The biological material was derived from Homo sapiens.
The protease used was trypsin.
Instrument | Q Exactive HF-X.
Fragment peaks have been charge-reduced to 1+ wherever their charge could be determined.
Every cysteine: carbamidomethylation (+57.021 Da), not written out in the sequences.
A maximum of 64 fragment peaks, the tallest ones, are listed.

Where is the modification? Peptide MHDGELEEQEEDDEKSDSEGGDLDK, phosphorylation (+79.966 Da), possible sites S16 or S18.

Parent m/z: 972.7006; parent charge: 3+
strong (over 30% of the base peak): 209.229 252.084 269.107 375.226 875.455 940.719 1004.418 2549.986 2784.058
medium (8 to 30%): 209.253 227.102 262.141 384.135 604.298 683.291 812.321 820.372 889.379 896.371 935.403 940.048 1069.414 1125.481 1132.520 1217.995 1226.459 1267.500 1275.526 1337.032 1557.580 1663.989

Putting the modification on S16 matches y8 at 820.372 and y9 at 935.403; putting it on S18 does not. S16 carries the modification: MHDGELEEQEEDDEKS[+79.9663]DSEGGDLDK.

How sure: 0.98
Ions assigned:
y2 262.141
y3 375.226
y6 604.298
y8 820.372
y9 935.403
b2 269.107
b3 384.135
b6 683.291
b7 812.321
b9 1069.414
b13 1557.580
y10-H3PO4 1004.418
y11-H3PO4 1132.520
y22-H3PO4^2 1217.995
y23-H3PO4 2549.986
y23-H3PO4^2 1275.526
prec-H3PO4^3 940.048